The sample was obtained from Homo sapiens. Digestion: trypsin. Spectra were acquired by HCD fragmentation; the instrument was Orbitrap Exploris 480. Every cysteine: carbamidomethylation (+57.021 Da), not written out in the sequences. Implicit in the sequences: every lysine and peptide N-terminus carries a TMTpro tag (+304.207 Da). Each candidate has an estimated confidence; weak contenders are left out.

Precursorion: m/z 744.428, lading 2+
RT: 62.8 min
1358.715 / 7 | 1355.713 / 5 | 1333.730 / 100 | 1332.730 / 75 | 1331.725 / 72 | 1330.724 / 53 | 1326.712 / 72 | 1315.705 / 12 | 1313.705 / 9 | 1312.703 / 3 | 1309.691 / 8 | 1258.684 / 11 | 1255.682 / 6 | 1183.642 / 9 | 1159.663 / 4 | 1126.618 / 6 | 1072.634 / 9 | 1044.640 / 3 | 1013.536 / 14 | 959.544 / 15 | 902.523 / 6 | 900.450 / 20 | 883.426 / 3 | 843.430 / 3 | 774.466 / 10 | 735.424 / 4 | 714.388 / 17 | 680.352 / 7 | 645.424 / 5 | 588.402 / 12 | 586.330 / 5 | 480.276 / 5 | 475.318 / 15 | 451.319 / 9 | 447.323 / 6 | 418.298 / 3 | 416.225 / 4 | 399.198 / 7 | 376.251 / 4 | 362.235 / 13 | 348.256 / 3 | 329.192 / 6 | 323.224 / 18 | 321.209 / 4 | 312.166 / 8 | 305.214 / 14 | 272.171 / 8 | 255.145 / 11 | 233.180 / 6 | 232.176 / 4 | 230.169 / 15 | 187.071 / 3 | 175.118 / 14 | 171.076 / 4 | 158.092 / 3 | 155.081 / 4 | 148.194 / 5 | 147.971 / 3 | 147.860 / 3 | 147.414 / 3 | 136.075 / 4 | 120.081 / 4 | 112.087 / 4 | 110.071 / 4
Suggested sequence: GLIGEQGISGPR - high
Modifications: only the fixed ones
Elemental formula: C58[13C]7H111N17[15N]2O20
Calculated mass: 1486.8428 Da
Matched intensity: 31%
Backbone bonds with an ion: 11 of 11
What each peak is: 900.45 = y9+, 714.39 = y7+, 959.54 = b7+, 475.32 = b2+, 1013.54 = y10+, 305.21 = intact tag, 175.12 = y1+, 362.24 = b1+, 588.40 = b3+, 255.15 = y2-NH3+, 774.47 = b5+, 1072.63 = b8+, 272.17 = y2+, 312.17 = y3-NH3+, 399.20 = y4-NH3+, 902.52 = b6+, 447.32 = a2+, 1126.62 = y11+, 329.19 = y3+, 645.42 = b4+, 586.33 = y6+, 1159.66 = b9+, 735.42 = precursor-H2O++, 416.23 = y4+, 112.09 = imm R-NH3, 843.43 = y8+, 1044.64 = a8+, 158.09 = y1-NH3+, 883.43 = y9-NH3+